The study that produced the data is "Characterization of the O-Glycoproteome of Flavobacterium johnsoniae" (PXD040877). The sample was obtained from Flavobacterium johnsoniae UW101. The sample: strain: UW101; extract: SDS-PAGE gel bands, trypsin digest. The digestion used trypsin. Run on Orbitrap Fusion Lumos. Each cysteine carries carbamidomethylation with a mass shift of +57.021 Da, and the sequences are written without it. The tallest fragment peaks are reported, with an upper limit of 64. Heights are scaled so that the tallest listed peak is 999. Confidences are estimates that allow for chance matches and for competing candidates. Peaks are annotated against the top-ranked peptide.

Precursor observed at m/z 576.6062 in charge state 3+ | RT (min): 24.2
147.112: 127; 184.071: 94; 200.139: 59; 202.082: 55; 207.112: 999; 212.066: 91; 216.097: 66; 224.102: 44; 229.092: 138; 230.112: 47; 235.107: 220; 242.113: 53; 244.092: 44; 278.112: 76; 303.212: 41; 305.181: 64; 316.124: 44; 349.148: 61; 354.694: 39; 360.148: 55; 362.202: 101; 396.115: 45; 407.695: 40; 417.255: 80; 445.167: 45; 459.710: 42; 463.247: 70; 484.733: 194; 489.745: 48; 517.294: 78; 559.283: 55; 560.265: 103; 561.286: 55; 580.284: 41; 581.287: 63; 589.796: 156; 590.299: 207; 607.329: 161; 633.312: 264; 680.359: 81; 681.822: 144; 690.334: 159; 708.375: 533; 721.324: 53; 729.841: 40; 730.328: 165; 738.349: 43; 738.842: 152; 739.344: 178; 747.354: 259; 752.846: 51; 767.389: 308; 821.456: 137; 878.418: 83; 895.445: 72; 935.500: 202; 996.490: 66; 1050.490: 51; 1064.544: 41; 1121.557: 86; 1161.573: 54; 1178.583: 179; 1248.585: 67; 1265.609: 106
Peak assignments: 207.11 a2, 708.38 y5, 633.31 y11^2, 747.35 y13^2, 235.11 b2, 590.30 y4-NH3, 935.50 y7, 1178.58 y10, 739.34 y13-NH3^2+i, 607.33 y4, 690.33 y12^2, 589.80 y10^2, 738.84 y13-NH3^2, 681.82 y12-NH3^2, 229.09 NN internal, 821.46 y6, 147.11 y1, 1265.61 y11, 184.07 NS-H2O internal, 1121.56 y9, 417.26 y3, 278.11 YN internal, 1248.59 y11-NH3, 216.10 EN-CO internal, 581.29 y10-NH3^2, 349.15 b3, 561.29 y9^2, 202.08 NS internal, 244.09 EN internal, 316.12 NNS internal, 738.35 y13-H2O^2, 303.21 y2, 1064.54 y8, 354.69 y5^2
Rank 1: AYNNSGGENITW[Trp->Kynurenin]NRK (probable, 90%)
Error: -3.2 ppm; Explained intensity: 70%; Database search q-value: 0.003; Protein: SusC-like TonB-dependent receptor (Fjoh_0403, A5FMY7); Precursor neutral mass: 1726.797 Da